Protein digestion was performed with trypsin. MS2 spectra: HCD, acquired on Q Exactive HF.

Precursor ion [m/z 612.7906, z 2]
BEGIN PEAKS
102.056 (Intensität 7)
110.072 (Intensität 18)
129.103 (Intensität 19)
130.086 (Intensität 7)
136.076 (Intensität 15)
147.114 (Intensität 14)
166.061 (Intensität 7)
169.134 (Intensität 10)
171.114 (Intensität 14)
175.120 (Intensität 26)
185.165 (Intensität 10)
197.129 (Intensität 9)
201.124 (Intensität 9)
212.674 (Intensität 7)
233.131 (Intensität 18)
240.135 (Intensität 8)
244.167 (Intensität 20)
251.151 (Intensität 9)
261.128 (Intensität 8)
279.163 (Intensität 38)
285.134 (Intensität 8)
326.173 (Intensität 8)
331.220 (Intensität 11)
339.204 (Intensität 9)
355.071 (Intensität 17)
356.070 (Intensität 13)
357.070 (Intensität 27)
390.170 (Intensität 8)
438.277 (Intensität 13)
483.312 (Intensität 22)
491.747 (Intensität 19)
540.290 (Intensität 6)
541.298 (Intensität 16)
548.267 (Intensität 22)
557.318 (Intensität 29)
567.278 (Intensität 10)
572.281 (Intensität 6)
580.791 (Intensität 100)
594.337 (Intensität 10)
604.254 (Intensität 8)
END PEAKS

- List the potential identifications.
  #1 M(ox)IEYDPERR, probability 99%

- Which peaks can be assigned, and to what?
  102.06 Imm-E, 136.08 Imm-Y, 175.12 y1, 197.13 b2-CH4SO, 233.13 a2, 261.13 b2, 279.16 y4++, 326.17 b3-CH4SO, 331.22 y2, 390.17 b3, 540.29 y4-NH3, 557.32 y4, 580.79 precursor-CH4SO++

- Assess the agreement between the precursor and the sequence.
  We calculate m/z 612.7875, so the error is +5.0 ppm.